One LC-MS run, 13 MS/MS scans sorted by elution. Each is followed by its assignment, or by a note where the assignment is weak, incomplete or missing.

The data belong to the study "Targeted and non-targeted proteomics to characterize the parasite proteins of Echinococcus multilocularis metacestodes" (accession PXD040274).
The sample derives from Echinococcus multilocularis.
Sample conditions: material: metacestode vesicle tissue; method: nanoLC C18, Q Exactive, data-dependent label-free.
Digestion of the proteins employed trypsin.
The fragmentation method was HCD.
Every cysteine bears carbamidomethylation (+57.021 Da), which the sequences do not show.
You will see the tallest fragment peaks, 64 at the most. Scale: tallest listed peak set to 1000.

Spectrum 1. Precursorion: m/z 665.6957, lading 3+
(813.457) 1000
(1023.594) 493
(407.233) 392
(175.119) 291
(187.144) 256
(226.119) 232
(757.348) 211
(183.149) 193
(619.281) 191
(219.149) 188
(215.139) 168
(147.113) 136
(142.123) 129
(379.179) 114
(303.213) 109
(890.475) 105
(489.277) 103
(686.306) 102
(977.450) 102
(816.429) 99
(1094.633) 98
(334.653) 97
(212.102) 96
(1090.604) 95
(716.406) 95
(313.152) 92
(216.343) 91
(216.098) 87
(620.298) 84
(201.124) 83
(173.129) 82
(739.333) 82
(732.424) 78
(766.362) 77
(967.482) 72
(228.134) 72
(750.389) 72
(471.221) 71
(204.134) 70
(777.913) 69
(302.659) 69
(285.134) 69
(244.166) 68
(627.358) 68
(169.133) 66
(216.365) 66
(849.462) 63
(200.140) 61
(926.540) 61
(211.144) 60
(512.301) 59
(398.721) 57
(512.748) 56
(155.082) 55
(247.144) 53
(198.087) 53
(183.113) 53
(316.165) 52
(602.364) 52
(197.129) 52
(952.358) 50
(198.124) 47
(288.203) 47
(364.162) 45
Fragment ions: y1 +R (175.12), y2 +K (303.21), y4 +GE (489.28), y5 +L (602.36), y6 +N (716.41), y7 +P (813.46), y7++ (407.23), y8 +I (926.54), y9 +P (1023.59), y9++ (512.30), y10 +A (1094.63), y15++ (777.91), y17++ +PQ (890.48), b2 +IT (215.14), y7-NH3++ (398.72), b2-H2O (197.13), a2 (187.14), int PI-CO (183.15), int QS-H2O (198.09), int PQ-CO (198.12), int NL-CO (200.14), int PI (211.14), int PN (212.10), int QS (216.10), int PQ (226.12), int NL (228.13), int PQS (313.15), int PQSSA (471.22)
Peptide call: ITPQSSASQAPIPNLGEKR via the M+1 peak
Estimated probability: 0.99
Not ruled out: none
Chemical formula: C85H144N26O29; Share of listed intensity explained: 59%; Bond coverage: 11 of 18; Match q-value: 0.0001; Measured neutral mass: 1994.065 Da (M+1 peak); Residues the ladder does not order: I1-T2, P3-Q4, S5-Q9, G16-E17

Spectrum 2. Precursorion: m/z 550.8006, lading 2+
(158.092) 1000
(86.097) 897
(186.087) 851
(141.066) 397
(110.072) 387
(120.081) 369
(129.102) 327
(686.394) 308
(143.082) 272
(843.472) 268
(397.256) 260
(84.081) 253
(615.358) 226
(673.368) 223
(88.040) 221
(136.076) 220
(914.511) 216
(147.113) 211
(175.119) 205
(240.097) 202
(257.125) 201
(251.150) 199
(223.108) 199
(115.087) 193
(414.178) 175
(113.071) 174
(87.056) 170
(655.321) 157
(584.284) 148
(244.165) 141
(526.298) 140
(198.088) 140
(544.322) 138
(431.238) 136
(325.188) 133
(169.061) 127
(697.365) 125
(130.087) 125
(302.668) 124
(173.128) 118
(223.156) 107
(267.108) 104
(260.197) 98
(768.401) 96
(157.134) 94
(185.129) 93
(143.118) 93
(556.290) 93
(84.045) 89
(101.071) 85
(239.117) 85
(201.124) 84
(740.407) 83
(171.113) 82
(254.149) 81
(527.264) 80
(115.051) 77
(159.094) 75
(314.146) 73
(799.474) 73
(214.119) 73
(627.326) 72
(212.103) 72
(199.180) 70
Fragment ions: y1 +K (147.11), y2 +I (260.20), y3 +H (397.26), y4 +E (526.30), y5 +F (673.37), y7 +GL (843.47), y8 +A (914.51), b2 +NA (186.09), b3 +A (257.13), b4 +G (314.15), y1-H2O (129.10), y1-NH3 (130.09), b2-NH3 (169.06), b3-H2O (239.12), b3-NH3 (240.10), b6-H2O (556.29), a1 (87.06), a2 (158.09), int AA-CO (115.09), int AA (143.08), int GL-CO (143.12), int GL (171.11), int HI-CO (223.16), int HI (251.15), int EH (267.11), int FEH (414.18), int LFEH (527.26), immonium E-H2O (84.05), immonium K-NH3 (84.08), immonium L/I (86.10), immonium H (110.07), immonium F (120.08), a2 isotope (159.09)
Peptide call: NAAGLFEHIK via the M+1 peak
Estimated probability: 0.99
Not ruled out: none
Chemical formula: C50H78N14O14; Share of listed intensity explained: 65%; Bond coverage: 8 of 9; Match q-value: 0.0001; Measured neutral mass: 1099.587 Da (M+1 peak); Residues the ladder does not order: N1-A2

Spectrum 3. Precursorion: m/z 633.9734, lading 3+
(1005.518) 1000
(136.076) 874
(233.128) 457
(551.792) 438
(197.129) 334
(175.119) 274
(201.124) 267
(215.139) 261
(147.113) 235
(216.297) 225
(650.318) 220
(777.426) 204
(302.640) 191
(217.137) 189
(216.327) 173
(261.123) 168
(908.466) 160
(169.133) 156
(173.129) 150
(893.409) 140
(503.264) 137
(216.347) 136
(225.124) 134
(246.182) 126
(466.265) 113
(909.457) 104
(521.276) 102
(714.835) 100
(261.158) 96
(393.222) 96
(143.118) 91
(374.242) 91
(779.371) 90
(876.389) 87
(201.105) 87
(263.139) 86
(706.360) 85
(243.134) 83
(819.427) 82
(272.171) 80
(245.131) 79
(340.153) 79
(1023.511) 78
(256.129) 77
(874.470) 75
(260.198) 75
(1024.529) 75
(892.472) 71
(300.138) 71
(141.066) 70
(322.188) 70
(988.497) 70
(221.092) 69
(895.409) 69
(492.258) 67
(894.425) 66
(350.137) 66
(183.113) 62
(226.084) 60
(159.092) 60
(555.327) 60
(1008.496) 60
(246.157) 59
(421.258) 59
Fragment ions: y1 +K (147.11), y2 +V (246.18), y4 +GY (466.27), y11++ (650.32), y12++ +E (714.84), b2 +EL (243.13), b2-H2O (225.12), b3-H2O (340.15), a2 (215.14), immonium Y (136.08)
Peptide call: ELDLECDSKETIGYVK via the M+1 peak
Estimated probability: 0.80
Not ruled out: another sequence or form, 0.20
Measured neutral mass: 1898.898 Da (M+1 peak)

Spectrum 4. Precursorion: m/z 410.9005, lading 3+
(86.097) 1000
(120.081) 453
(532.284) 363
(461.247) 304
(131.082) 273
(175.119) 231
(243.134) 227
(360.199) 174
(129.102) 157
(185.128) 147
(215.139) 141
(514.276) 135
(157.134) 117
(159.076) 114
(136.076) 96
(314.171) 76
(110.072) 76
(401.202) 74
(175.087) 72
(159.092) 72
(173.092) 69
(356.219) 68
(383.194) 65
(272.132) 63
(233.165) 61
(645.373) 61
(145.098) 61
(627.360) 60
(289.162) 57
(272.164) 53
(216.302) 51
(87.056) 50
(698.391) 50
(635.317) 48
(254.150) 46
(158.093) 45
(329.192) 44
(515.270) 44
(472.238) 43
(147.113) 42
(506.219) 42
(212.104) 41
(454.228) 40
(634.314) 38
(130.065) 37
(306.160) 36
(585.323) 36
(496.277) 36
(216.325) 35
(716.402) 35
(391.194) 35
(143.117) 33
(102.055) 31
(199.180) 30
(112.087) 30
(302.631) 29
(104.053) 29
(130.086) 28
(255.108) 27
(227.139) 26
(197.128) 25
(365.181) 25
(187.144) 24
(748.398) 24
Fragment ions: y1 +R (175.12), y2 +N (289.16), y3 +A (360.20), y4 +T (461.25), y5 +A (532.28), y6 +I (645.37), y7 +A (716.40), b2 +SA (159.08), b4 +LE (401.20), b6 +LA (585.32), y1-NH3 (158.09), y2-NH3 (272.13), y5-H2O (514.28), y6-H2O (627.36), y7-H2O (698.39), b3-H2O (254.15), b4-H2O (383.19), b5-H2O (496.28), a2 (131.08), int AT-CO (145.10), int AL-CO (157.13), int AT (173.09), int AL (185.13), int LE-CO (215.14), int LE (243.13), int ALE (314.17), int LEL (356.22), immonium L/I (86.10), immonium N (87.06), immonium E (102.06), immonium R-NH3 (112.09)
Peptide call: SALELAIATANR via the M+1 peak
Estimated probability: 0.99
Not ruled out: none
Chemical formula: C52H92N16O18; Share of listed intensity explained: 69%; Bond coverage: 9 of 11; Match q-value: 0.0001; Measured neutral mass: 1229.680 Da (M+1 peak); Residues the ladder does not order: S1-A2, L3-E4

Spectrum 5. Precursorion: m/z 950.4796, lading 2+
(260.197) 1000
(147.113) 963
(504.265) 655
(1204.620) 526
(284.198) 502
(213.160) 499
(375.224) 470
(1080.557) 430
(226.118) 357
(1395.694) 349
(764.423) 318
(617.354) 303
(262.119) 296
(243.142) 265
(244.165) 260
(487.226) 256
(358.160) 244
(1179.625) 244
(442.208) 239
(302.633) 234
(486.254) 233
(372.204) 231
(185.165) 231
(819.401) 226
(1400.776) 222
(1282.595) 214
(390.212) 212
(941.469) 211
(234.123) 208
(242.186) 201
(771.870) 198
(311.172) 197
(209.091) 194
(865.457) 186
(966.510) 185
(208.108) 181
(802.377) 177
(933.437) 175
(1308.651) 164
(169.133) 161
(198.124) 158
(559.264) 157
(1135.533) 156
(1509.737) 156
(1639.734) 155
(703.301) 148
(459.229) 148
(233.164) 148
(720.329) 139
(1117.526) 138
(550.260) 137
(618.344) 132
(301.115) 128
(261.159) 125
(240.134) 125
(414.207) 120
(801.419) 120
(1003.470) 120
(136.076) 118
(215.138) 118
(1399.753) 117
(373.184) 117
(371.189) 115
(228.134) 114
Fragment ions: y1 +K (147.11), y2 +L (260.20), y3 +D (375.22), y5 +IE (617.35), y6 +F (764.42), y7 +T (865.46), y8 +T (966.51), y9 +N (1080.56), y10 +V (1179.63), y11 +E (1308.65), y13 +NS (1509.74), b2 +KN (243.14), b3 +F (390.21), b4 +N (504.27), b6 +SE (720.33), b7 +V (819.40), b8 +N (933.44), b10 +TT (1135.53), b11 +F (1282.60), b12 +I (1395.69), b14 +ED (1639.73), y2-H2O (242.19), b2-NH3 (226.12), b3-H2O (372.20), b3-NH3 (373.18), b4-H2O (486.25), b4-NH3 (487.23), b6-NH3 (703.30), b7-NH3 (802.38), b10-H2O (1117.53), b10-H2O++ (559.26), parent-NH3++ (941.47), int FI-CO (233.16), int NF-CO (234.12), int FI (261.16), int NF (262.12), int IED (358.16)
Peptide call: KNFNSEVNTTFIEDLK via the M+1 peak
Estimated probability: 0.99
Not ruled out: none
Chemical formula: C84H131N21O29; Share of listed intensity explained: 65%; Bond coverage: 14 of 15; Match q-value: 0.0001; Measured neutral mass: 1898.945 Da (M+1 peak); Residues the ladder does not order: K1-N2

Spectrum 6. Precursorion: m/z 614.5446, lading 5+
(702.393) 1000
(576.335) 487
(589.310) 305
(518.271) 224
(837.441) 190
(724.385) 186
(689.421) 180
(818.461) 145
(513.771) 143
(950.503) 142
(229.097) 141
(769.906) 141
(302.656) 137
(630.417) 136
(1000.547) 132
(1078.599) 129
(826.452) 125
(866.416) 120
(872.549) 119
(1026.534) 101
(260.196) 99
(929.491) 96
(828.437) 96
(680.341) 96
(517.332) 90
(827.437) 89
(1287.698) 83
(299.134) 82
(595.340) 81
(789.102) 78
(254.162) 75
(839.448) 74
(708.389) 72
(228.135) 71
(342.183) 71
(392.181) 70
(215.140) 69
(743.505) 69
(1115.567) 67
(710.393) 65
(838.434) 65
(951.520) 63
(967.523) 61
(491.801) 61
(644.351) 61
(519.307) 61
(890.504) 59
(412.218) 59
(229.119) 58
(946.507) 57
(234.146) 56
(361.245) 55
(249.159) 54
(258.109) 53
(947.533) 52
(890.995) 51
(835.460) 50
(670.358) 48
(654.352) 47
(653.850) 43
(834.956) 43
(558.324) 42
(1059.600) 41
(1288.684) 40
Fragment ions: y2 +IK (260.20), y3 +T (361.25), y6 +GGT (576.34), y7 +L (689.42), y8 +E (818.46), y10 +LQ (1059.60), y12 +PM (1287.70), y12++ (644.35), y22+++ (789.10), y23+++ +D (827.44), b6 (702.39), b14++ (769.91), b15++ +I (826.45), b16++ +K (890.50), y6-H2O (558.32), y9-NH3 (929.49), int TI (215.14), int LGG (228.14), int PR (254.16), int QE (258.11), int PML (342.18), int FVRD (518.27)
Peptide call: LAFVRDPRPGSVNEIKPMLQELGGTTIK via the M+2 peak
Estimated probability: 0.90
Not ruled out: none
Chemical formula: C136H228N38O40S; Share of listed intensity explained: 47%; Bond coverage: 11 of 27; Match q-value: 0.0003; Measured neutral mass: 3067.687 Da (M+2 peak); Residues the ladder does not order: L1-R5, P7-E14, P17-M18, L19-Q20, G23-T25, I27-K28

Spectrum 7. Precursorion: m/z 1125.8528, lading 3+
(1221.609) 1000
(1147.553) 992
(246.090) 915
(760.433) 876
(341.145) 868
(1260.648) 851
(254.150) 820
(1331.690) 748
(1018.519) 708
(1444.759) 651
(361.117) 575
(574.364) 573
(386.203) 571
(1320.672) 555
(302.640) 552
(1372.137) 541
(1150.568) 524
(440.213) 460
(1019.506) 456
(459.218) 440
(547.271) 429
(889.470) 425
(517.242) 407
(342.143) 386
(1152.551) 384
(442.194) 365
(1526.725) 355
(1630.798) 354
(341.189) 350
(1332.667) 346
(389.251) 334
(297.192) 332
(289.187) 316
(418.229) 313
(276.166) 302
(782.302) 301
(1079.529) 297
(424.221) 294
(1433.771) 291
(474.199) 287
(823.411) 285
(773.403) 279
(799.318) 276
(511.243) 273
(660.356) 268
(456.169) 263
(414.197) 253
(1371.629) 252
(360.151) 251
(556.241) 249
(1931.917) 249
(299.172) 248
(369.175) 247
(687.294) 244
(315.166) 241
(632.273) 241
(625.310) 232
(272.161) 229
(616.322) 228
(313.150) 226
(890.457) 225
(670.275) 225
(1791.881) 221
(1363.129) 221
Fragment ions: y2 +TR (276.17), y3 +L (389.25), y5 +GK (574.36), y7 +GE (760.43), y8 +E (889.47), y9 +E (1018.52), y10 +E (1147.55), y11 +L (1260.65), y12 +A (1331.69), y13 +L (1444.76), y15 +AD (1630.80), y18 +GED (1931.92), y21++ +AN[+0.9840]W (1152.55), y25++ (1372.14), b3 +ASI (272.16), b4 +N (386.20), b5 +M (517.24), b6 +D (632.27), y25-H2O++ (1363.13), b3-H2O (254.15), b4-NH3 (369.18), int NM (246.09), int SIN (315.17), int PNE (341.15), int NMD (361.12), int NEVA (414.20), int PNEV (440.21), int DPNE (456.17), int INMD (474.20)
Peptide call: ASINMDPNEVAN[+0.9840]WGEDADLALEEEGEGKLTR via the M+1 peak
Estimated probability: 0.65
Not ruled out: ASINMDPN[+0.9840]EVANWGEDADLALEEEGEGKLTR via the M+1 peak, 0.20; another sequence or form, 0.15
Measured neutral mass: 3374.537 Da (M+1 peak)

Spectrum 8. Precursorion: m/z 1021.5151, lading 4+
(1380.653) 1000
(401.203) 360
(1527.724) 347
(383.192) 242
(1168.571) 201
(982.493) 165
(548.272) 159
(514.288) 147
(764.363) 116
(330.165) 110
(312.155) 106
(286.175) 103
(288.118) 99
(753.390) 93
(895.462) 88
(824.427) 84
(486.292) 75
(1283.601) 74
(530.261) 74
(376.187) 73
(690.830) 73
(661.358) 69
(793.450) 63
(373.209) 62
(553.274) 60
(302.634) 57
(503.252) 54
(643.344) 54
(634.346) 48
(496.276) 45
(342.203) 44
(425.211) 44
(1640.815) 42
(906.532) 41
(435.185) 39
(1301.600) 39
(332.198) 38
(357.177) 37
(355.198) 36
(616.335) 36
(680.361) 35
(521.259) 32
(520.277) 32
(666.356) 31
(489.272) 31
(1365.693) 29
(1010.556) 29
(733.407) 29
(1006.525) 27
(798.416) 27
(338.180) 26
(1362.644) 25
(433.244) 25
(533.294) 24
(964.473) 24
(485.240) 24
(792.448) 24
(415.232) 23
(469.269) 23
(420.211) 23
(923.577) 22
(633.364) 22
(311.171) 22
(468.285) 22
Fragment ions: y4 (420.21), y5 +T (521.26), y6 +L (634.35), y7 +V (733.41), y12 (1301.60), b9 (1010.56), b12++ +PVD (661.36), b18++ (1006.53), y5-H2O (503.25), y6-H2O (616.34), y12-H2O (1283.60), y29-NH3++ (1527.72), y31-NH3++ (1640.82), b14-NH3++ (798.42)
Peptide call: AFPPHHPLIPVDYQLTGQPVLIGGTMGTCSYVLTGTDK via the M+2 peak
Estimated probability: 0.40
Not ruled out: AFPPHHPLIPVDYQLTGQ[+0.9840]PVLIGGTMGTCSYVLTGTDK via the M+1 peak, 0.10; AFPPHHPLIPVDYQ[+0.9840]LTGQPVLIGGTMGTCSYVLTGTDK via the M+1 peak, 0.10; another sequence or form, 0.40
A deamidated peptide is hard to tell from a heavier isotope of the unmodified one.
Measured neutral mass: 4082.031 Da (M+2 peak)

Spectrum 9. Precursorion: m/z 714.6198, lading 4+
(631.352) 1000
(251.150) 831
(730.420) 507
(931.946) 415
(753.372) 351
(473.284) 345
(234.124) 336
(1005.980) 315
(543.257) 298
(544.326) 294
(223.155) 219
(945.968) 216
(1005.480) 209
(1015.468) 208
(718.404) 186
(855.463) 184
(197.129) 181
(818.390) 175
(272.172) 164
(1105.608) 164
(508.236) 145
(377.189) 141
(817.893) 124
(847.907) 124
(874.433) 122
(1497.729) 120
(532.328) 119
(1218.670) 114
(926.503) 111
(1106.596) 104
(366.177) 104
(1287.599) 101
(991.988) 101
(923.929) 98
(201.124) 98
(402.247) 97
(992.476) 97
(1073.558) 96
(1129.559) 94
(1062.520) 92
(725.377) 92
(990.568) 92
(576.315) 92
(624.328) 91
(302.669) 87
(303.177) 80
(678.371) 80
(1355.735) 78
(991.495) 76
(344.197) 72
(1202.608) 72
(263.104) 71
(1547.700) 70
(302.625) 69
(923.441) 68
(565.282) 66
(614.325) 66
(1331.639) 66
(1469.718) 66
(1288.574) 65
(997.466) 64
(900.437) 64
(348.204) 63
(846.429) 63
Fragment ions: y3 +NLR (402.25), y4 +A (473.28), y5 +A (544.33), y6 +S (631.35), y7 +V (730.42), y9 +FI (990.57), y10 +D (1105.61), y11 +L (1218.67), y12 +H (1355.74), y12++ (678.37), b5 (624.33), b6 +E (753.37), b6++ (377.19), b7 +F (900.44), b8 +D (1015.47), b8++ (508.24), b13 (1497.73), b14++ +H (817.89), b15++ +L (874.43), b16++ +D (931.95), b17++ +F (1005.48), y6-NH3 (614.33), b8-H2O (997.47), b16-NH3++ (923.44), a6 (725.38), a13 (1469.72), int IH-CO (223.16), int IH (251.15), int FD (263.10), int PIH (348.20), int HLD (366.18), int PIHLD (576.32), b14++ isotope (818.39), b17++ isotope (1005.98)
Peptide call: CPRPLEFDASNPIHLDFIVSAANLR via the M+3 peak
Estimated probability: 0.99
Not ruled out: none
Chemical formula: C127H198N36O37S; Share of listed intensity explained: 66%; Bond coverage: 14 of 24; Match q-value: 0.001; Measured neutral mass: 2854.450 Da (M+3 peak); Residues the ladder does not order: C1-L5, A9-I13, N23-R25

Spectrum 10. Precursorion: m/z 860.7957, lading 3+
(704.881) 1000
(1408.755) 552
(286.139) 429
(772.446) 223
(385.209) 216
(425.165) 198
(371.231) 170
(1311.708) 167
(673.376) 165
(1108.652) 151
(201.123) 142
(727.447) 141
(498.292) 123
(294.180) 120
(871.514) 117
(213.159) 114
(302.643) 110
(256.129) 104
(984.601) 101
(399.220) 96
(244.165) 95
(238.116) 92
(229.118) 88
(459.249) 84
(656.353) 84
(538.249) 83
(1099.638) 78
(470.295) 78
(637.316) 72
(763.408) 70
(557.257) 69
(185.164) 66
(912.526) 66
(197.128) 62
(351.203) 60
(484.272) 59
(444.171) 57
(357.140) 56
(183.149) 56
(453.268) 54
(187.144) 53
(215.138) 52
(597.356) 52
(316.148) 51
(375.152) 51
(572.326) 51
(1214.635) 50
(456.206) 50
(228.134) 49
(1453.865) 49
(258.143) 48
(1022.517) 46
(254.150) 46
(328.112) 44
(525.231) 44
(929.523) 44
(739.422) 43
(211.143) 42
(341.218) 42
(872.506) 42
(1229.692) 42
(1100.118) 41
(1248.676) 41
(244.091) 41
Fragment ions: y3 +FHR (459.25), y4 +I (572.33), y5 +T (673.38), y6 +V (772.45), y7 +V (871.51), y8 +L (984.60), y9 +D (1099.64), y10 +D (1214.64), y11 +P (1311.71), y11++ (656.35), y12 +P (1408.76), y12++ (704.88), b3 +LGD (286.14), b4 +I (399.22), b5 +V (498.29), b6 +V (597.36), a3 (258.14), a4 (371.23), a5 (470.30), int IP-CO (183.15), int IV-CO (185.16), int TI-CO (187.14), int TI-H2O (197.13), int SI (201.12), int IP (211.14), int IV (213.16), int TI (215.14), int DI (229.12), int PDD (328.11), int SDAT (375.15), int GDIV (385.21), int PPDD (425.17), int PPDDL (538.25), int PPDDLV (637.32)
Peptide call: LGDIVVSDATSIPPDDLVVTIFHR via the M+1 peak
Estimated probability: 0.99
Not ruled out: none
Chemical formula: C116H187N29O37; Share of listed intensity explained: 72%; Bond coverage: 14 of 23; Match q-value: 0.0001; Measured neutral mass: 2579.365 Da (M+1 peak); Residues the ladder does not order: L1-D3, S7-I12, F22-R24

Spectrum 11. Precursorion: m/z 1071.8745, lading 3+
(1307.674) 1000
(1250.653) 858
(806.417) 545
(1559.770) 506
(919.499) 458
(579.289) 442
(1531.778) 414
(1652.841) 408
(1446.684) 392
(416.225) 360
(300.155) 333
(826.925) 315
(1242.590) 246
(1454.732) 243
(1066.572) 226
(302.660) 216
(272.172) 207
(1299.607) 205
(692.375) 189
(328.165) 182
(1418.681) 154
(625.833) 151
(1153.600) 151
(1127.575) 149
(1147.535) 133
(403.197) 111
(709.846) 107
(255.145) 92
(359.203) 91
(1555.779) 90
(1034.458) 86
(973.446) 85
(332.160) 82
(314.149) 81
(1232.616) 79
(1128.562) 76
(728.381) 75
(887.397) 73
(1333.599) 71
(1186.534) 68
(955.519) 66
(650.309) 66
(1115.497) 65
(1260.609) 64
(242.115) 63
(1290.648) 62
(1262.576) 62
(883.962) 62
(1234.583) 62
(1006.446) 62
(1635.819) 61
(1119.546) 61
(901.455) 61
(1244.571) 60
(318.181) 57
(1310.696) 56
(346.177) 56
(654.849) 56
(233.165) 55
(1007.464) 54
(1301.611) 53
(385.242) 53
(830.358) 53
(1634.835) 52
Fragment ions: y2 +PR (272.17), y3 +S (359.20), y4 +G (416.23), y5 +Y (579.29), y6 +L (692.38), y7 +N (806.42), y8 +I (919.50), y9 +F (1066.57), y10 +S (1153.60), y11 +P (1250.65), y11++ (625.83), y12 +G (1307.67), y13 +F (1454.73), y14 +T (1555.78), y15 +P (1652.84), y15++ (826.93), b3 +IAD (300.16), b9 (955.52), b11 +GD (1127.58), b12 +D (1242.59), b13 +G (1299.61), b13++ (650.31), b14 +F (1446.68), b15 +L (1559.77), b24++ (1260.61), y2-NH3 (255.15), y12-NH3 (1290.65), y15-H2O (1634.84), y15-NH3 (1635.82), b27-NH3++ (1418.68), a15 (1531.78), int GPS (242.12), int PSF-H2O (314.15), int GFL (318.18), int PTF-H2O (328.17), int PSF (332.16), int PTF (346.18), int ISAL (385.24), int PTFG (403.20)
Peptide call: IADISALRDGDDGFLPTFGPSFINLYGSPR via the M+2 peak
Estimated probability: 0.99
Not ruled out: none
Chemical formula: C146H219N37O45; Share of listed intensity explained: 83%; Bond coverage: 20 of 29; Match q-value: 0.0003; Measured neutral mass: 3212.602 Da (M+2 peak); Residues the ladder does not order: I1-D3, I4-D9, G10-D11, P29-R30

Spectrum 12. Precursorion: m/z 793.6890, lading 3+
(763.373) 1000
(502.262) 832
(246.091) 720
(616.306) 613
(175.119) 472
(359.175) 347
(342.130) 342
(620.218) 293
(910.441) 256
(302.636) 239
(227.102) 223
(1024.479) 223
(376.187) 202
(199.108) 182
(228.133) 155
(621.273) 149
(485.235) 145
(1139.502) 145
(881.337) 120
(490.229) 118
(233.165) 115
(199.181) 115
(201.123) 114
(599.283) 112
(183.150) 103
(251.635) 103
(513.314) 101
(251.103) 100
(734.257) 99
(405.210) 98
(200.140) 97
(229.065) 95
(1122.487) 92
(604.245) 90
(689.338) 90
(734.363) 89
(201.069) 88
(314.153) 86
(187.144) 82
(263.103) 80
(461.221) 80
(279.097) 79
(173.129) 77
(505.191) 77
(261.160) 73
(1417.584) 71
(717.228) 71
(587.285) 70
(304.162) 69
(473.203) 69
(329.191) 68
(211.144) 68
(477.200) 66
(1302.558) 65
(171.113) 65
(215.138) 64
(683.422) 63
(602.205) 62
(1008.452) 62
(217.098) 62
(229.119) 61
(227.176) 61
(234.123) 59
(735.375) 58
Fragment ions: y1 +R (175.12), y2 +E (304.16), y3 +T (405.21), y4 +P (502.26), y4++ (251.64), y5 +N (616.31), y6 +F (763.37), y7 +F (910.44), y8 +N (1024.48), b2 +MN (246.09), b3 +L (359.18), b5 +FD (621.27), y4-NH3 (485.24), y5-NH3 (599.28), y9-NH3 (1122.49), b2-NH3 (229.07), b5-NH3 (604.25), int PT-CO (171.11), int IP-CO (183.15), int PT (199.11), int NL-CO (200.14), int DI-CO (201.12), int IP (211.14), int PE (227.10), int NL (228.13), int DI (229.12), int LF-CO (233.17), int DY-CO (251.10), int LF (261.16), int FD (263.10), int DY (279.10), int PED (342.13), int LFD (376.19), int NLFD (490.23), int PEDY (505.19), int PEDYD (620.22)
Peptide call: MNLFDIPEDYDNFFNPTER via the M+2 peak
Estimated probability: 0.99
Not ruled out: none
Chemical formula: C107H149N25O35S; Share of listed intensity explained: 77%; Bond coverage: 11 of 18; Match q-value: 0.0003; Measured neutral mass: 2378.045 Da (M+2 peak); Residues the ladder does not order: M1-N2, F4-D5, I6-D11

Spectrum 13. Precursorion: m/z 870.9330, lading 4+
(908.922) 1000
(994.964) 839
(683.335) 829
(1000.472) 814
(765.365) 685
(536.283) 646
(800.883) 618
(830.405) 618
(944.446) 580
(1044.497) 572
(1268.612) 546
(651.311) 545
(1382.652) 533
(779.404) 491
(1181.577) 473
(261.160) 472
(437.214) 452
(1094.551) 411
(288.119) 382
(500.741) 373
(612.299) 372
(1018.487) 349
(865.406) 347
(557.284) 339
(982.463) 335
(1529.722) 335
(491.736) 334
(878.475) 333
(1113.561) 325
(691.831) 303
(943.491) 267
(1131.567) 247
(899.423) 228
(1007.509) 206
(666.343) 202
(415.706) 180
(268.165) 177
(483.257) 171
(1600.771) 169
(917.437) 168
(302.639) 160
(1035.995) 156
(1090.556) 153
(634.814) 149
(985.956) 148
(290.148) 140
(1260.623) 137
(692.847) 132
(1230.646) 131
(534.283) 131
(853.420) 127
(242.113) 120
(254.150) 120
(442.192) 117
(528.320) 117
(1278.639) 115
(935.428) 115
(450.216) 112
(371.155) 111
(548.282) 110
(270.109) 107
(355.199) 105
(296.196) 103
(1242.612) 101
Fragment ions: y2 +DR (290.15), y3 +F (437.21), y4 +V (536.28), y5 +D (651.31), y6 +K (779.40), y7 +V (878.48), y8 +E (1007.51), y9 +S (1094.55), y10 +S (1181.58), y11 +S (1268.61), y11++ (634.81), y12 +N (1382.65), y12++ (691.83), y13 +F (1529.72), y13++ (765.37), y14 +A (1600.77), y14++ (800.88), y15++ +E (865.41), y16++ +S (908.92), y17++ +A (944.45), y18++ +T (994.96), y19++ +V (1044.50), b2 +FI (261.16), b5 +PGL (528.32), b9 (943.49), b10 +F (1090.56), b12 +ST (1278.64), y17-H2O++ (935.43), y18-H2O++ (985.96), y19-NH3++ (1036.00), b12-H2O (1260.62), int IPG (268.17), int ASE-H2O (270.11), int ASE (288.12), int PGLS (355.20), int PGLSQ (483.26), int PGLSQE (612.30)
Peptide call: FIPGLSQEAFSTIVTASEAFNSSSEVKDVFDR via the M+2 peak
Estimated probability: 0.99
Not ruled out: none
Chemical formula: C155H236N38O53; Share of listed intensity explained: 66%; Bond coverage: 23 of 31; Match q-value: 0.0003; Measured neutral mass: 3479.703 Da (M+2 peak); Residues the ladder does not order: F1-I2, P3-L5, S6-A9, S11-T12, D31-R32